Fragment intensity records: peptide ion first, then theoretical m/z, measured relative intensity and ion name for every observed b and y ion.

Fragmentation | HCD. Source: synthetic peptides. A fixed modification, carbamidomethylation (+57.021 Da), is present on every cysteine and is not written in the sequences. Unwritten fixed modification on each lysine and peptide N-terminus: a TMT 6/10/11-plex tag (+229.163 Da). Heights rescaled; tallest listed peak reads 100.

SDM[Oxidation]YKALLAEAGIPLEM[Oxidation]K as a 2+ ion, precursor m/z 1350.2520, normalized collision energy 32
317.2022: 5% <b1>
376.2757: 38% <y1>
432.2292: 33% <b2>
523.3112: 19% <y2>
652.3537: 19% <y3>
742.3279: 5% <b4>
862.4905: 100% <y5>
862.9683: 5% <b12 2+>
919.5103: 5% <b13 2+>
1032.5961: 14% <y7>
1099.5858: 10% <b5>
1103.6332: 48% <y8>
1170.6229: 14% <b6>
1232.6758: 14% <y9>
1283.7070: 19% <b7>
1303.7129: 14% <y10>
1396.7910: 10% <b8>
1416.7970: 10% <y11>
1467.8281: 10% <b9>
1838.0134: 10% <b13>

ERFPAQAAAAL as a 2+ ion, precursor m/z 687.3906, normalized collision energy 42
132.1019: 19% <y1>
203.1390: 18% <y2>
274.1761: 1% <y3>
359.2128: 5% <b1>
415.7397: 13% <b5 2+>
416.2504: 4% <y5>
479.7690: 100% <b6 2+>
515.2876: 79% <b7 2+>
550.8062: 63% <b8 2+>
586.3247: 16% <b9 2+>
621.8433: 2% <b10 2+>
662.3823: 2% <b3>
830.4722: 5% <b5>
958.5308: 6% <b6>
1015.5684: 1% <y10>
1029.5679: 5% <b7>
1100.6050: 3% <b8>

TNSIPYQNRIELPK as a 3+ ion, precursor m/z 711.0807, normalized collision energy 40
237.1679: 5% <y2 2+>
331.2179: 15% <b1>
376.2757: 29% <y1>
445.2608: 17% <b2>
473.3285: 100% <y2>
532.2928: 70% <b3>
549.8453: 2% <y7 2+>
586.4125: 19% <y3>
645.3769: 71% <b4>
652.3514: 6% <b9 2+>
695.4062: 4% <y9 2+>
708.8935: 4% <b10 2+>
715.4551: 16% <y4>
742.4297: 5% <b5>
743.9326: 27% <y10 2+>
773.4148: 15% <b11 2+>
800.4746: 6% <y11 2+>
828.5392: 12% <y5>
829.9568: 6% <b12 2+>
843.9907: 4% <y12 2+>
878.4832: 2% <b13 2+>
901.0121: 7% <y13 2+>
905.4930: 9% <b6>
1033.5516: 7% <b7>
1147.5945: 3% <b8>
1486.8579: 19% <y10>
1545.8223: 2% <b11>

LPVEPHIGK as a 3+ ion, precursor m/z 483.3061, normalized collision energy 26
342.2237: 14% <y4 2+>
343.2543: 10% <b1>
376.2757: 3% <y1>
390.7501: 100% <y5 2+>
433.2972: 65% <y2>
451.7685: 72% <b6 2+>
455.2714: 1% <y6 2+>
508.3105: 17% <b7 2+>
536.8213: 2% <b8 2+>
539.3754: 8% <b3>
546.3813: 50% <y3>
553.3320: 8% <y8 2+>
668.4180: 70% <b4>
683.4402: 5% <y4>
765.4708: 7% <b5>
780.4929: 2% <y5>
902.5297: 2% <b6>

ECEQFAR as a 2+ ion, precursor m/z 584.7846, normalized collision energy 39
175.1190: 100% <y1>
246.1561: 10% <y2>
359.2128: 28% <b1>
393.2245: 8% <y3>
519.2435: 25% <b2>
521.2831: 27% <y4>
648.2861: 43% <b3>
650.3256: 6% <y5>
776.3446: 60% <b4>
810.3563: 22% <y6>
923.4130: 23% <b5>
994.4501: 16% <b6>

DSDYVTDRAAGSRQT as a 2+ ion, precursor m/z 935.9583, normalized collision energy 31
345.1971: 9% <b1>
423.7307: 8% <y8 2+>
432.2292: 1% <b2>
547.2561: 35% <b3>
619.3158: 2% <y6>
662.8339: 66% <y12 2+>
690.3529: 5% <y7>
710.3195: 4% <b4>
720.3473: 2% <y13 2+>
763.8633: 100% <y14 2+>
809.3879: 3% <b5>
812.3998: 20% <b13 2+>
846.4540: 35% <y8>
876.4291: 14% <b14 2+>
910.4355: 2% <b6>
1025.4625: 34% <b7>
1181.5636: 3% <b8>
1324.6604: 11% <y12>

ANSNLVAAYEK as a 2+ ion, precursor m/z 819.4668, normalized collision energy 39
301.2073: 53% <b1>
376.2757: 87% <y1>
415.2502: 44% <b2>
502.2823: 28% <b3>
505.3183: 37% <y2>
616.3252: 100% <b4>
668.3817: 40% <y3>
729.4092: 85% <b5>
739.4188: 39% <y4>
810.4559: 65% <y5>
828.4777: 64% <b6>
899.5148: 40% <b7>
909.5243: 22% <y6>
970.5519: 25% <b8>
1022.6083: 8% <y7>
1133.6152: 7% <b9>
1136.6512: 4% <y8>
1223.6833: 4% <y9>
1262.6578: 5% <b10>
1337.7262: 5% <y10>

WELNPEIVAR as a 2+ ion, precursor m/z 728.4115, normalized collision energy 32
175.1190: 63% <y1>
246.1561: 7% <y2>
345.2245: 8% <y3>
416.2495: 43% <b1>
458.3085: 44% <y4>
545.2921: 63% <b2>
587.3511: 3% <y5>
658.3762: 30% <b3>
684.4039: 45% <y6>
772.4191: 100% <b4>
798.4468: 25% <y7>
869.4719: 3% <b5>
911.5309: 53% <y8>
998.5145: 72% <b6>
1040.5735: 50% <y9>
1111.5985: 28% <b7>
1210.6670: 18% <b8>
1281.7041: 27% <b9>

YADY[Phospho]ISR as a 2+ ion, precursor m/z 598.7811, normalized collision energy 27
175.1190: 51% <y1>
262.1510: 12% <y2>
375.2350: 4% <y3>
393.2336: 29% <b1>
464.2707: 9% <b2>
579.2976: 100% <b3>
618.2647: 84% <y4>
733.2916: 7% <y5>
804.3287: 26% <y6>
822.3273: 19% <b4>
935.4113: 27% <b5>
1022.4434: 21% <b6>

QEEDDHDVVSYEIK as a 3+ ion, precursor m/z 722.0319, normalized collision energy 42
358.2288: 8% <b1>
376.2757: 30% <y1>
487.2714: 10% <b2>
489.3598: 19% <y2>
492.2170: 25% <b6 2+>
549.7305: 100% <b7 2+>
599.2647: 5% <b8 2+>
616.3140: 7% <b3>
618.4024: 11% <y3>
731.3409: 20% <b4>
781.4657: 6% <y4>
846.3679: 65% <b5>
868.4977: 12% <y5>
967.5662: 5% <y6>
1098.4537: 2% <b7>

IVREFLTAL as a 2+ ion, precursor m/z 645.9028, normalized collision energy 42
132.1019: 85% <y1>
203.1390: 79% <y2>
304.1867: 10% <y3>
343.2543: 87% <b1>
364.2368: 100% <b4 2+>
437.7710: 85% <b5 2+>
442.3227: 72% <b2>
494.3131: 54% <b6 2+>
544.8369: 90% <b7 2+>
580.3555: 36% <b8 2+>
598.4238: 10% <b3>
727.4664: 10% <b4>
849.4828: 8% <y7>
874.5348: 23% <b5>
948.5513: 33% <y8>
987.6189: 13% <b6>
1088.6665: 15% <b7>

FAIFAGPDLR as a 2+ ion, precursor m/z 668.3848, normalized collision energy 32
175.1190: 9% <y1>
288.2030: 100% <y2>
377.2386: 10% <b1>
448.2757: 12% <b2>
557.3042: 3% <y5>
561.3598: 16% <b3>
628.3413: 3% <y6>
708.4282: 11% <b4>
775.4097: 6% <y7>
779.4653: 11% <b5>
836.4868: 7% <b6>
888.4938: 4% <y8>
959.5309: 6% <y9>
1048.5665: 31% <b8>
1161.6505: 2% <b9>